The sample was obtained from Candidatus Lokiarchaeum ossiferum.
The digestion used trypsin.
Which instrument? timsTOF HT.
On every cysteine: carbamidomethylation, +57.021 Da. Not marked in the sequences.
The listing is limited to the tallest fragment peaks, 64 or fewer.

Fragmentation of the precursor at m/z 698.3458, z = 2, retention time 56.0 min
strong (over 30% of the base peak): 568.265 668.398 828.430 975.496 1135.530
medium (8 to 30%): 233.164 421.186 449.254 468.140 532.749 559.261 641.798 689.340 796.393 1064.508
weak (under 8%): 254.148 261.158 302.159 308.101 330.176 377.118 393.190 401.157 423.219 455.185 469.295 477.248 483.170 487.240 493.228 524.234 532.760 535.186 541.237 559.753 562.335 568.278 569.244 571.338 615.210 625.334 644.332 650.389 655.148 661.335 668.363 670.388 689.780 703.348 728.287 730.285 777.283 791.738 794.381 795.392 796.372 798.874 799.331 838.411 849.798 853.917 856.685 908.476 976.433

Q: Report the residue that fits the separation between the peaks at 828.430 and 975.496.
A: The spacing of 147.066 matches phenylalanine (F), whose residue mass is 147.068.

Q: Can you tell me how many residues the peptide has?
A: Residues: 11.

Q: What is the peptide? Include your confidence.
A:
1) LFCFCPPDLVK | confident, 99%

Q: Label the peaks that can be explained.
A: 233.164 [a2]; 261.158 [b2]; 393.190 [a3]; 421.186 [b3]; 423.219 [internal PPDL]; 559.261 [y9-18^2+]; 559.753 [y9-17^2+]; 568.265 [b4]; 571.338 [y5]; 641.798 [y10^2+]; 650.389 [y6-18]; 668.398 [y6]; 689.340 [precursor-18^2+]; 728.287 [b5]; 828.430 [y7]; 975.496 [y8]; 1135.530 [y9]

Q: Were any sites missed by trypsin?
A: Missed sites: 0.

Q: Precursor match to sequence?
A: +3.1 ppm, based on a calculated m/z of 698.3436.